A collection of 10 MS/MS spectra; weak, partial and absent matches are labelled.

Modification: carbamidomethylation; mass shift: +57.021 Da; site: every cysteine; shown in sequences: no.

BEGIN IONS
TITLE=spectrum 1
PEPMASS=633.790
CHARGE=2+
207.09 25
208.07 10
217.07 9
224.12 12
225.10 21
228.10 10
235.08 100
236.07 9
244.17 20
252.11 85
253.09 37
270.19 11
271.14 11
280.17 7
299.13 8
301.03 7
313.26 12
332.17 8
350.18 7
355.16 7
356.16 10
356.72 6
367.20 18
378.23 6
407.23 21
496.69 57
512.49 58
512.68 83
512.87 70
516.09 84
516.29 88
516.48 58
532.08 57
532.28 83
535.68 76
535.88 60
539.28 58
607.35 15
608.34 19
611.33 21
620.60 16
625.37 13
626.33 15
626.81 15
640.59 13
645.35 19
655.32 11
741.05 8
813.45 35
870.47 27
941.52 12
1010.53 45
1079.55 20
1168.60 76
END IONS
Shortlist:
* SAS[Phospho]AGPAGESKPK (55%)
* S[Phospho]ASAGPAGESKPK (35%)
The peaks do not settle the modification site.
Peak labels (best match): y2 (244.17); y6 (645.35); y8 (813.45); y8++ (407.23); y9 (870.47); y10 (941.52); y11-H3PO4 (1010.53); b3-H3PO4 (228.10); b4-H3PO4 (299.13); b5-H3PO4 (356.16)

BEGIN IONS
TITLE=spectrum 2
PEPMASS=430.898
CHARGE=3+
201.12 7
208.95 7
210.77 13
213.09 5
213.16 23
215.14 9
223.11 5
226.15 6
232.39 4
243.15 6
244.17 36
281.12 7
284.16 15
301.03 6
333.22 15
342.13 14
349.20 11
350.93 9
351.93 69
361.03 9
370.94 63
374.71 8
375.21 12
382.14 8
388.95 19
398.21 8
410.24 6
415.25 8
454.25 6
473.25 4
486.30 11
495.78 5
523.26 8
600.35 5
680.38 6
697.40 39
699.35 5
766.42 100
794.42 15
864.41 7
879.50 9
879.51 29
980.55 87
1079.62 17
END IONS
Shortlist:
* LVTIS[Phospho]PNNKPK (98%)
Share of listed intensity explained: 54%
Cleavages seen: 6 of 10
Residues the ladder does not order: L1-V2, T3-I4, N8-K9, P10-K11
Peak labels: y2 (244.17); y4 (486.30); y5 (600.35); y6 (697.40); y6++ (349.20); y7 (864.41); b2 (213.16); y2-H2O (226.15); y6-NH3 (680.38); y7-H3PO4 (766.42); y8-H3PO4 (879.51); y9-H3PO4 (980.55); y10-H3PO4 (1079.62); int. VT (201.12); int. TI (215.14); int. NK (243.15); int. TIS[Phospho] (382.14)

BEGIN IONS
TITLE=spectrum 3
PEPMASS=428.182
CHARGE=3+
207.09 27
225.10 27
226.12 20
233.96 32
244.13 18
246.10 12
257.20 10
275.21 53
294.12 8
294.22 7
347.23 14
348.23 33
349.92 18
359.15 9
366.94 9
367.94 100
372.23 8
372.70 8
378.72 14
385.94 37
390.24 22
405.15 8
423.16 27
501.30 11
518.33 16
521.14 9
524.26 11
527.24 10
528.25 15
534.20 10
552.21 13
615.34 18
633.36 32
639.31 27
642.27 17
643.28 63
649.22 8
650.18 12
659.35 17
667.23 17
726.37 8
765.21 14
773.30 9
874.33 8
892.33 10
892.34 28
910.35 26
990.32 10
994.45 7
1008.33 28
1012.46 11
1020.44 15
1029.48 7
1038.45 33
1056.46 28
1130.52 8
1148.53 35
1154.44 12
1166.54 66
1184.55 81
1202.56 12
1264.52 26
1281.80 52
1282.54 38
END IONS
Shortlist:
* HSS[Phospho]EEDKDKK (90%)
* HS[Phospho]SEEDKDKK (10%)
The peaks do not settle the modification site.
Share of listed intensity explained: 35%
Cleavages seen: 6 of 9
Residues the ladder does not order: H1-S2, S3-E4
Peak labels (best match): y2 (275.21); y3 (390.24); y4 (518.33); y5 (633.36); b2 (225.10); b4 (521.14); b5 (650.18); b6 (765.21); b8 (1008.33); y2-H2O (257.20); y3-H2O (372.23); y4-NH3 (501.30); y5-H2O (615.34); y6-H2O++ (372.70); y9-H3PO4++ (524.26); b2-H2O (207.09); b3-H3PO4 (294.12); b4-H3PO4 (423.16); b5-H3PO4 (552.21); b6-H3PO4 (667.23); b8-H3PO4 (910.35); b8-H2O (990.32); b9-H3PO4 (1038.45); parent (1282.54); int. DKD (359.15)

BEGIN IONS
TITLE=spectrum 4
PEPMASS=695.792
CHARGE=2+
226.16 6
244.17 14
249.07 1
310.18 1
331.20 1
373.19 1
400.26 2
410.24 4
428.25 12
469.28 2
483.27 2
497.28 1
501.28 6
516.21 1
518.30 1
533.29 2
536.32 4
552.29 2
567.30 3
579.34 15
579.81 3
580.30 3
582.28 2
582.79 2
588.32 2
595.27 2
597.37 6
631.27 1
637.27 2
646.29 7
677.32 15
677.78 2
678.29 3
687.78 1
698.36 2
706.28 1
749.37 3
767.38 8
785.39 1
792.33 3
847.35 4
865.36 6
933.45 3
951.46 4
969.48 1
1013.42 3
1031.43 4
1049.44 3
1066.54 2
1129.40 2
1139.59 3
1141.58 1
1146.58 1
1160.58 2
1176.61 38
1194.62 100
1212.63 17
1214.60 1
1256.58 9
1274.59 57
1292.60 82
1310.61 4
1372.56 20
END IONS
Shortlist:
* ESRKS[Phospho]QS[Phospho]PSPK (85%)
* anything else (15%)
Share of listed intensity explained: 13%
Cleavages seen: 6 of 10
Residues the ladder does not order: S2-R3, S5-S7, P10-K11
Peak labels: y2 (244.17); y3 (331.20); y4 (428.25); y10++ (631.27); b3 (373.19); b4 (501.28); y2-H2O (226.16); y4-H2O (410.24); y5-H3PO4 (497.28); y6-NH3 (706.28); y7-H3PO4 (792.33); y10-H3PO4++ (582.28); b4-H2O (483.27); b6-H3PO4 (698.36); b7-H3PO4 (865.36); b9-H3PO4 (1049.44); b9-H2O (1129.40)

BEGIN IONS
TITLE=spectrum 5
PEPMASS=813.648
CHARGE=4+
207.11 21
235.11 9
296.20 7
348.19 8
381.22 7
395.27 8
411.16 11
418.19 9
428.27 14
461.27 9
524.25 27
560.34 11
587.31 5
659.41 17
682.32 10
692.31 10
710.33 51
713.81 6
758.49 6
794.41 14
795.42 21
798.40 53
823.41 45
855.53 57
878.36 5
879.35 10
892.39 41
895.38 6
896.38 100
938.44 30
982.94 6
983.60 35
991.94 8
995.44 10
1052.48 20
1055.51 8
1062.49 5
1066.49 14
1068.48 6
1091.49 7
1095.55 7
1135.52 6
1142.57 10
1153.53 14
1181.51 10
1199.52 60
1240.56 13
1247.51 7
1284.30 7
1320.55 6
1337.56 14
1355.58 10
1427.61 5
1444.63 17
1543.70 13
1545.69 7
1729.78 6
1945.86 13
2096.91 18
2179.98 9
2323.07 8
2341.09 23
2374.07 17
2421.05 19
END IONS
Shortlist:
* AYTDFQNNHSS[Phospho]PKPTTLNTAGAPVVVISNK (50%)
* AYTDFQNNHS[Phospho]SPKPTTLNTAGAPVVVISNK (15%)
* AYT[Phospho]DFQNNHSSPKPTTLNTAGAPVVVISNK (15%)
* AYTDFQNNHSSPKPT[Phospho]TLNTAGAPVVVISNK (5%)
* anything else (15%)
The peaks do not settle the modification site.
Peak labels (best match): y3 (348.19); y4 (461.27); y5 (560.34); y6 (659.41); y7 (758.49); y8 (855.53); y8++ (428.27); y10 (983.60); b2 (235.11); b17++ (991.94); b18 (2096.91); b11-H3PO4 (1247.51); b17-H2O++ (982.94); b19-H2O (2179.98); a2 (207.11); int. PVV (296.20); int. PVVV (395.27)

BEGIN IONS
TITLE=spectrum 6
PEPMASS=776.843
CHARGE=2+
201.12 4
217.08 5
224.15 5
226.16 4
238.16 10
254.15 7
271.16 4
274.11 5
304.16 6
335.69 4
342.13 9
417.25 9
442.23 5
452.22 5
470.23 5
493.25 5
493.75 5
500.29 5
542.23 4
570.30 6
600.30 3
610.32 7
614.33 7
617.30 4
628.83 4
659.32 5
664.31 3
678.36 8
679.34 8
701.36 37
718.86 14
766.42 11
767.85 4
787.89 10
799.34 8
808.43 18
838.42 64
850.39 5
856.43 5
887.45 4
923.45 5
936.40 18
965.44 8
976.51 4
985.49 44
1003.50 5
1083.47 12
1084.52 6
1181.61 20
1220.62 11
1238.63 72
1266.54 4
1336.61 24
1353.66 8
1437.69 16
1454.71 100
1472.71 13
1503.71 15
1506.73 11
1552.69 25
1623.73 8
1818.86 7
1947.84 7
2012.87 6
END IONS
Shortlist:
* TDGPVFHSNT[Phospho]LER (98%)
Share of listed intensity explained: 52%
Cleavages seen: 7 of 12
Residues the ladder does not order: T1-D2, P4-V5, S8-T10, E12-R13
Peak labels: y2 (304.16); y3 (417.25); y6 (799.34); y7 (936.40); y8 (1083.47); y8++ (542.23); y11 (1336.61); b2 (217.08); b3 (274.11); b5 (470.23); b6 (617.30); y4-H3PO4 (500.29); y5-H3PO4 (614.33); y6-H3PO4 (701.36); y7-H3PO4 (838.42); y8-H3PO4 (985.49); y8-H3PO4++ (493.25); y10-H3PO4 (1181.61); y11-H3PO4 (1238.63); y12-H3PO4 (1353.66); b5-H2O (452.22); a5 (442.23); parent (1552.69); int. GPV (254.15); y8-H3PO4++ iso1 (493.75)

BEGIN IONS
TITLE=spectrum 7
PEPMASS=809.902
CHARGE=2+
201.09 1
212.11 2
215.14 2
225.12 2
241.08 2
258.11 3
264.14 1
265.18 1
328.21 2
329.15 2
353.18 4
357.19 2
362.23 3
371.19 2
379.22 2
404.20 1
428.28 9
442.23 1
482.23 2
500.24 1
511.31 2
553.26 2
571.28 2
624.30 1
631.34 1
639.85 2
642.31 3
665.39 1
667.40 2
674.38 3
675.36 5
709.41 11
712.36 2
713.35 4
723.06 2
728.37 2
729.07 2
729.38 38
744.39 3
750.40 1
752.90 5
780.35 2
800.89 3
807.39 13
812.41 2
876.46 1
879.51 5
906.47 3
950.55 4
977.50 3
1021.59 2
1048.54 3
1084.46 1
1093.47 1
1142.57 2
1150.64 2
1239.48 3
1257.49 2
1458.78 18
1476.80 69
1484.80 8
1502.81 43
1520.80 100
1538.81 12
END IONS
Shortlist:
* ELQEAAAVPTT[Phospho]PRR (70%)
* ELQEAAAVPT[Phospho]TPRR (30%)
The peaks do not settle the modification site.
Peak labels (best match): y3 (428.28); y6 (807.39); y7 (906.47); y8 (977.50); y9 (1048.54); b3 (371.19); b4 (500.24); b5 (571.28); b6 (642.31); b7 (713.35); b8 (812.41); y4-H3PO4 (511.31); y6-H3PO4 (709.41); y8-H3PO4 (879.51); y9-H3PO4 (950.55); y10-H3PO4 (1021.59); y11-H3PO4 (1150.64); y12-H3PO4++ (639.85); b2-H2O (225.12); b3-H2O (353.18); b4-H2O (482.23); b5-H2O (553.26); b6-H2O (624.30); a2 (215.14); int. QEA (329.15); int. LQEA (442.23)

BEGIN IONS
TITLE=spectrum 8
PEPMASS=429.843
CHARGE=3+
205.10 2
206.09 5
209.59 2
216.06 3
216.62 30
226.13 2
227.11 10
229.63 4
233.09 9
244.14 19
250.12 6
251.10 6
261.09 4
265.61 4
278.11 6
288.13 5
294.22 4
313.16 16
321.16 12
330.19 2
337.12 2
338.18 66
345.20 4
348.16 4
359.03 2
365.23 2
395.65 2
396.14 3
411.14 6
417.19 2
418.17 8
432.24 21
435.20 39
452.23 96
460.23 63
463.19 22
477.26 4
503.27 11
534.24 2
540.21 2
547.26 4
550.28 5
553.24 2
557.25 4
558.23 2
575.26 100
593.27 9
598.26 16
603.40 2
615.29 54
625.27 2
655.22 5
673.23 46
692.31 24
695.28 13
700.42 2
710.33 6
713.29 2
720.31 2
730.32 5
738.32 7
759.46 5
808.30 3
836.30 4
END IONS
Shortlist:
* SRS[Phospho]FDYNYR (98%)
Share of listed intensity explained: 70%
Cleavages seen: 6 of 8
Residues the ladder does not order: S1-R2, Y8-R9
Peak labels: y2 (338.18); y3 (452.23); y4 (615.29); y5 (730.32); b2 (244.14); b3 (411.14); b5 (673.23); b5++ (337.12); b6 (836.30); y2-NH3 (321.16); y3-NH3 (435.20); y4-NH3 (598.26); y5-NH3 (713.29); b2-H2O (226.13); b2-NH3 (227.11); b3-H3PO4 (313.16); b4-H3PO4 (460.23); b5-H3PO4 (575.26); b5-H2O (655.22); b5-H3PO4++ (288.13); b6-H3PO4 (738.32); a6 (808.30); int. YN-CO (250.12); int. YN (278.11); int. FDYN (540.21)

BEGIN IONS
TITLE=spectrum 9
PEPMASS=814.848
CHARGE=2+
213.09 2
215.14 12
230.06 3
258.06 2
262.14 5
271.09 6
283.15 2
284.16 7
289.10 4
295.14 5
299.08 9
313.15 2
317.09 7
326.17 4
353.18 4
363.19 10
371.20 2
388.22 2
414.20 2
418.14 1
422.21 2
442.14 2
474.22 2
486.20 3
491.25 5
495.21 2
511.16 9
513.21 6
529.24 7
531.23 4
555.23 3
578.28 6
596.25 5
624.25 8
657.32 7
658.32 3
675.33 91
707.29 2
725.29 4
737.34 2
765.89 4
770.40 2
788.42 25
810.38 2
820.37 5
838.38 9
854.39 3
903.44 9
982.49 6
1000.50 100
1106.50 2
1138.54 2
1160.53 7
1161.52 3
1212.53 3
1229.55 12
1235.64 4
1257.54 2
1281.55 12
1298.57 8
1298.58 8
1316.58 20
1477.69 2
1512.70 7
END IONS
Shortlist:
* LTSS[Phospho]CPDLPSQTDK (65%)
* LTS[Phospho]SCPDLPSQTDK (35%)
The peaks do not settle the modification site.
Peak labels (best match): y2 (262.14); y3 (363.19); y4 (491.25); y5 (578.28); y6 (675.33); y7 (788.42); y8 (903.44); y9 (1000.50); y10 (1160.53); b2 (215.14); y4-NH3 (474.22); y6-H2O (657.32); y9-H2O (982.49); y11-H3PO4 (1229.55); y12-H3PO4 (1316.58); b3-H2O (284.16); b4-H3PO4 (371.20); b5-H3PO4 (531.23); int. PD (213.09); int. PSQ-H2O (295.14); int. PSQ (313.15); int. PDL (326.17); int. PSQT (414.20); int. CPDL (486.20)

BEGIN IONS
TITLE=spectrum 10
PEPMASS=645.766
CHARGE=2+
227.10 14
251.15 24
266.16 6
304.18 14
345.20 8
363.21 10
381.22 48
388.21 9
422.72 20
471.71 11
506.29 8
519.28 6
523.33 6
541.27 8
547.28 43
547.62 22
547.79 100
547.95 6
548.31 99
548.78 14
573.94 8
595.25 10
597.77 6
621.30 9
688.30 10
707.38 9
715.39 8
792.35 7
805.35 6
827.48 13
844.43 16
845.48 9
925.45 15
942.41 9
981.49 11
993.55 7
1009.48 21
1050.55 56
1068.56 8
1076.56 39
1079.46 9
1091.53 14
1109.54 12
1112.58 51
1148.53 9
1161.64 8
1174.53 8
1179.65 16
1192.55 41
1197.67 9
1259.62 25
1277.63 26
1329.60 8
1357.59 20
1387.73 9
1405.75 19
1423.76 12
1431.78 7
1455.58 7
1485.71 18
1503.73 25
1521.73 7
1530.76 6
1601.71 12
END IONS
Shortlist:
* IHHS[Phospho]TS[Phospho]HRR (40%)
* IHHS[Phospho]T[Phospho]SHRR (35%)
* IHHST[Phospho]S[Phospho]HRR (10%)
The peaks do not settle the modification site.
Peak labels (best match): b2 (251.15); b3 (388.21); y6-H3PO4 (805.35); y7-H3PO4 (942.41); y7-H3PO4++ (471.71); y8-H3PO4 (1079.46)

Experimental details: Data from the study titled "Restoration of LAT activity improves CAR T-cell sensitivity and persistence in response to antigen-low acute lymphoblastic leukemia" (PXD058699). The sample derives from Homo sapiens. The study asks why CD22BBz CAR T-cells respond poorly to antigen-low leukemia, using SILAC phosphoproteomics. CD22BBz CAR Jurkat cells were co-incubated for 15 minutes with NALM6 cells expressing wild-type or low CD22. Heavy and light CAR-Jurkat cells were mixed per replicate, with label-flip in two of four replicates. Cleavage enzyme: trypsin. The measurements were made on Q Exactive HF-X. Charge deconvolution was applied to those fragments whose charge was readable.